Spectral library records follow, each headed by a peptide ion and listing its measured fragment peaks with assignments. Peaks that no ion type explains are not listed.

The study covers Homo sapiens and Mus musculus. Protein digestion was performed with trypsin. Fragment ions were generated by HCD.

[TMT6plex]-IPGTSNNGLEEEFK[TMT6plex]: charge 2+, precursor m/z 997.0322
230.169:1.00 (tag ion)
256.129:0.02 (internal-PGT)
315.259:0.32 (a1)
343.253:0.27 (b1)
376.275:0.16 (y1)
523.342:0.10 (y2)
571.246:0.02 (internal-PGTSNN)
652.384:0.07 (y3)
685.409:0.02 (b5)
781.427:0.06 (y4)
825.911:0.02 (y13^2)
910.469:0.07 (y5)
988.518:0.02 (precursor-NH3^2)
1023.545:0.03 (y6)
1080.569:0.06 (y7)
1395.693:0.02 (y10)
1632.790:0.03 (y13-H2O)
1633.769:0.03 (y13-NH3)
1650.806:0.11 (y13)
ID confidence: 99%